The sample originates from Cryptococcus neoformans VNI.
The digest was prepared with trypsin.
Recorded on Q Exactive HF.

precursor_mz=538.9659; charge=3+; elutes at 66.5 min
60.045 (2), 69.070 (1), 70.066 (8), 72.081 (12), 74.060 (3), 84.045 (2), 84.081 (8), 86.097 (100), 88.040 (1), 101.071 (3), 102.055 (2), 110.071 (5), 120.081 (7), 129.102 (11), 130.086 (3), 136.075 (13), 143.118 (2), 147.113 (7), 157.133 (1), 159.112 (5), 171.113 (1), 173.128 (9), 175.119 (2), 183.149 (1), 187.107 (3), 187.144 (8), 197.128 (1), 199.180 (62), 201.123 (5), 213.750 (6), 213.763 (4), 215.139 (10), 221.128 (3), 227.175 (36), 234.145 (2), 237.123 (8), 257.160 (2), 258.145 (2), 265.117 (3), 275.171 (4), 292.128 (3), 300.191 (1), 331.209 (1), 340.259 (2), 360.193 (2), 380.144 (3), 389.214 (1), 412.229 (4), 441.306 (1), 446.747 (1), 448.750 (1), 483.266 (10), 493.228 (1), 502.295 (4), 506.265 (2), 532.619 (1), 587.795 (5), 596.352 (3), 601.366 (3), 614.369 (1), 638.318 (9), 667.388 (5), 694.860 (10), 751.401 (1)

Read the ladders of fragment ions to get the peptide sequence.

The precursor at m/z 538.9659, charge 3+, has a neutral mass of 1613.876 Da.

y series (read from the C-terminus; start 19.018, water plus a proton):
y1 147.113: +128.095 = K
y2 275.171: +128.058 = Q
y3 412.229: +137.058 = H
y4 483.266: +71.037 = A
y5 596.352: +113.086 = L/I
y6 667.388: +71.036 = A
Subtract the last y ion from the whole peptide (MH+): 947.50 = a stretch of undetermined residues

The b series is read from the N-terminus and starts from a proton (1.007):
b2 227.175: +226.168 = maybe L/I + L/I
b3 340.259: +113.084 = L/I
b4 441.306: +101.047 = T

Given the precursor mass, the b ion at 441.306 and the y ion at 667.388 break bonds that are 507.20 apart: a stretch of undetermined residues

Putting the steps together: [226.168]LT[507.20]ALAHQK. This is not a full sequence. L is written for L/I.

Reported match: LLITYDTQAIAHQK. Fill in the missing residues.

The gap of 226.168 is LL, calculated 226.168.
The gap of 507.20 is YDTQ, calculated 507.197.
Peptide mass: 1613.878 Da (calculated).

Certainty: 0.99
Fragment assignments: y(1) 2+ 74.06, imm. Q-NH3 84.05, imm. K-NH3 84.08, imm. L/I 86.10, imm. D 88.04, imm. Q 101.07, imm. H 110.07, y(1)-H2O 129.10, y(1)-NH3 130.09, imm. Y 136.08, y(1) 147.11, int. IT-CO 187.14, int. IT-H2O 197.13, a(2) 199.18, int. IT 215.14, b(2) 227.18, int. TY-CO 237.12, y(2)-H2O 257.16, y(2)-NH3 258.15, int. TY 265.12, y(2) 275.17, b(3) 340.26, int. TYD 380.14, y(3) 412.23, b(4) 441.31, y(8) 2+ 448.75, y(4) 483.27, int. ITYD 493.23, y(9) 2+ 506.27, y(10) 2+ 587.80, y(5) 596.35, y(11) 2+ 638.32, y(6) 667.39, y(12) 2+ 694.86, y(13) 2+ 751.40